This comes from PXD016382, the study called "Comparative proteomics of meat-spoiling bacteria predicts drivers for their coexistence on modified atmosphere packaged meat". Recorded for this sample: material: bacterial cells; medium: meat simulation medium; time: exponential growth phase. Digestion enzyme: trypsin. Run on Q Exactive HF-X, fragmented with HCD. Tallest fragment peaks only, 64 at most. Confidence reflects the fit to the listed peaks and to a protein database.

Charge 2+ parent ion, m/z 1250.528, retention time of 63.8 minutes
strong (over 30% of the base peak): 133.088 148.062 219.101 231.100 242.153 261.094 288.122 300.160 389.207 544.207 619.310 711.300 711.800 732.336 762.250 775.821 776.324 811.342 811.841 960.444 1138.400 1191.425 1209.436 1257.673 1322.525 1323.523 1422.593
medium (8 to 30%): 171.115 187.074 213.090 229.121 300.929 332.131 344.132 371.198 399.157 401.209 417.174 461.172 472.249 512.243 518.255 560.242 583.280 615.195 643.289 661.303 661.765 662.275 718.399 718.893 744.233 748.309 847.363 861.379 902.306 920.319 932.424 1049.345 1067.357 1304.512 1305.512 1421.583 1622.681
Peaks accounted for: 148.06: y1 | 219.10: y2 | 242.15: int GLA | 288.12: int ESA | 300.16: int VEA | 332.13: int EAM | 371.20: y4-H2O | 389.21: y4 | 401.21: int TEGL | 461.17: int EAME | 518.26: y5 | 615.20: b6-H2O | 619.31: y6 | 744.23: b7-H2O | 762.25: b7 | 861.38: y8-H2O | 902.31: b9-H2O | 920.32: b9 | 932.42: y9-H2O | 1049.35: b10-H2O | 1067.36: b10 | 1138.40: b11 | 1191.43: b12-H2O | 1209.44: b12 | 1304.51: b13-H2O | 1305.51: b13-H2O isotope | 1322.53: b13 | 1323.52: b13 isotope | 1421.58: b14 | 1422.59: b14 isotope
Shortlist:
  TDGDDEESAM[+15.9949]AAIVEAMETEGLAE 0.90
Mods: oxidation on M10 | Molecular formula: C99H158N24O47S2 | Theoretical neutral mass: 2499.0153 Da | Bonds covered: 12 of 23 | Source protein: Phosphocarrier protein HPr (KII88_08930, A0AB35G1X1) | Residues: 66-89 | Species: Leuconostoc gelidum | Precursor neutral mass: 2499.041 Da